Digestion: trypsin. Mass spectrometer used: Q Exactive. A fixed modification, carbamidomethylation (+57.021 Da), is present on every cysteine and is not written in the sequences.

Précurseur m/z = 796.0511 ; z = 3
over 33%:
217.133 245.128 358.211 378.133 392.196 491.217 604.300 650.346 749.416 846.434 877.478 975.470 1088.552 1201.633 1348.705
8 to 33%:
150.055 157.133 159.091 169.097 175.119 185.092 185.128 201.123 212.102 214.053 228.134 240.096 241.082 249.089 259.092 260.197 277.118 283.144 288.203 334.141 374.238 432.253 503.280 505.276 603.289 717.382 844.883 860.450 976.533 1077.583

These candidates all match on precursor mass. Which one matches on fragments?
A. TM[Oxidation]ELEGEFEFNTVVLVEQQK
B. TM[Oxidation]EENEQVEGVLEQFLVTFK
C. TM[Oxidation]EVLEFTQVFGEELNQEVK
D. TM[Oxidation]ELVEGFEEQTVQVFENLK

Chosen: D (TM[Oxidation]ELVEGFEEQTVQVFENLK). Totals of matched b and y ions: 4 for A, 2 for B, 3 for C and 11 for D.

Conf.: 99%
Identified fragments:
- 650.346: y5
- 877.478: y7
- 491.217: b4
- 749.416: y6
- 378.133: b3
- 249.089: b2
- 976.533: y8
- 334.141: internal EGF
- 1077.583: y9
- 503.280: y4
- 860.450: y7-17
- 185.092: b2-64
- 374.238: y3
- 260.197: y2
Another precursor seems to contribute: FPFILEEIGDLSGR [z=2] - y1 175.119, b2 245.128, b3 392.196, y4 432.253, b4 505.276, y6 604.300, y7 717.382, y9 975.470, y10 1088.552, y11 1201.633, y12 1348.705